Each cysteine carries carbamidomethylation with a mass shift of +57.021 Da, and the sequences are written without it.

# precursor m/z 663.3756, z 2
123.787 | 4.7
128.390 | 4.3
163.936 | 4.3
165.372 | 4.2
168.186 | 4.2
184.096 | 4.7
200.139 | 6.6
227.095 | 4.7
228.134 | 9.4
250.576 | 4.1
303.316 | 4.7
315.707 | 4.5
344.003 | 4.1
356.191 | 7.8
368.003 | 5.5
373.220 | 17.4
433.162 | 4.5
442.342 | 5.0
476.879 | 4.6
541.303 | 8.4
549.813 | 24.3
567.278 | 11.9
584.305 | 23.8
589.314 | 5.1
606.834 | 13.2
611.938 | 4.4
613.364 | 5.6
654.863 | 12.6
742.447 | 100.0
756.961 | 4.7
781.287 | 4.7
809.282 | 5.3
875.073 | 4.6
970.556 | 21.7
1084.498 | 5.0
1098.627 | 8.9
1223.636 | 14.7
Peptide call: LNQK[Succinyl]PVNSVVK (high)
Mods: succinylation on K4; Mass error: +1.2 ppm; Intensity explained: 64%; Bond coverage: 4 of 10; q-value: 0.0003; Protein: NADH kinase POS5, mitochondrial (POS5, Q06892); Order not shown by the fragments: P5-K11
Fragment assignments:
123.787 | 4.7 <unassigned>
128.390 | 4.3 <unassigned>
163.936 | 4.3 <unassigned>
165.372 | 4.2 <unassigned>
168.186 | 4.2 <unassigned>
184.096 | 4.7 <unassigned>
200.139 | 6.6 <a2+>
227.095 | 4.7 <unassigned>
228.134 | 9.4 <b2+>
250.576 | 4.1 <unassigned>
303.316 | 4.7 <unassigned>
315.707 | 4.5 <unassigned>
344.003 | 4.1 <unassigned>
356.191 | 7.8 <b3+>
368.003 | 5.5 <unassigned>
373.220 | 17.4 <unassigned>
433.162 | 4.5 <unassigned>
442.342 | 5.0 <unassigned>
476.879 | 4.6 <unassigned>
541.303 | 8.4 <y9-NH3++>
549.813 | 24.3 <y9++>
567.278 | 11.9 <b4-NH3+>
584.305 | 23.8 <b4+>
589.314 | 5.1 <unassigned>
606.834 | 13.2 <y10++>
611.938 | 4.4 <unassigned>
613.364 | 5.6 <unassigned>
654.863 | 12.6 <prec-NH3++>
742.447 | 100.0 <y7+>
756.961 | 4.7 <unassigned>
781.287 | 4.7 <unassigned>
809.282 | 5.3 <unassigned>
875.073 | 4.6 <unassigned>
970.556 | 21.7 <y8+>
1084.498 | 5.0 <unassigned>
1098.627 | 8.9 <y9+>
1223.636 | 14.7 <unassigned>

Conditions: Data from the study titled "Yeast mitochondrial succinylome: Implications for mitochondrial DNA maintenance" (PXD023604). The biological source of the sample is Saccharomyces cerevisiae. Recorded for this sample: material: mitochondria (mitoplasts); genotype: wild type; extract: anti-succinyllysine enrichment. The digest was prepared with trypsin. Measured on LTQ Orbitrap Elite (HCD).